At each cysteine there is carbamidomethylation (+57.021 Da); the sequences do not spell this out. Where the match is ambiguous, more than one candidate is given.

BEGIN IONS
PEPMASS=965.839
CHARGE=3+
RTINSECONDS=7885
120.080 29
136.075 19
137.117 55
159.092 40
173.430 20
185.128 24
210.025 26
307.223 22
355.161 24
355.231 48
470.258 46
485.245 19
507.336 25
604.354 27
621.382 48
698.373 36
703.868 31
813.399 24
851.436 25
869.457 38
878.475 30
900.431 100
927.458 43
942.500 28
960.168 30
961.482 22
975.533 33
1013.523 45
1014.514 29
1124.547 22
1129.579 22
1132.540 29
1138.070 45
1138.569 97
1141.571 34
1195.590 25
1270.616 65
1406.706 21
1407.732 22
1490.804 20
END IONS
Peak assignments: y1 at 185.128; y3 at 355.231; y4 at 470.258; y6 at 698.373; y7 at 813.399; y8 at 900.431; y9 at 1013.523; y10 at 1141.571; y11 at 1270.616; y12 at 1406.706; y12^2+ at 703.868; y19^2+ at 1138.070; b3 at 307.223; b5 at 507.336; b6 at 621.382; b9 at 975.533; y10-NH3 at 1124.547; b6-NH3 at 604.354; b15-NH3^2+ at 869.457; precursor-NH3^3+ at 960.168; int PEQ at 355.161; W immonium at 159.092; y19^2+ M+1 at 1138.569
Best hit: K[Label:13C(6)15N(2)]GISLNPEQWSQLK[Label:13C(6)15N(2)]EQISDIDDAVR[Label:13C(6)15N(4)] (0.99)
Explained intensity: 67% | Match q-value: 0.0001 | Protein's organism: Homo sapiens | Observed mass: 2894.495 Da | Order not fixed by the main ion series: K1-I3, S4-L5, P7-Q9, W10-L13, I20-D21, A23-V24

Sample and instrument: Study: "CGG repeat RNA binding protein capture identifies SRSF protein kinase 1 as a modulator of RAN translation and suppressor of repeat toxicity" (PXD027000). The origin of the sample is Homo sapiens. Recorded for this sample: strain: HEK293T; material: cells; extract: FLAG pull-down of PP7-tagged RNA. Protein digestion was performed with trypsin. Tandem mass spectra were obtained on Orbitrap Fusion by means of HCD fragmentation.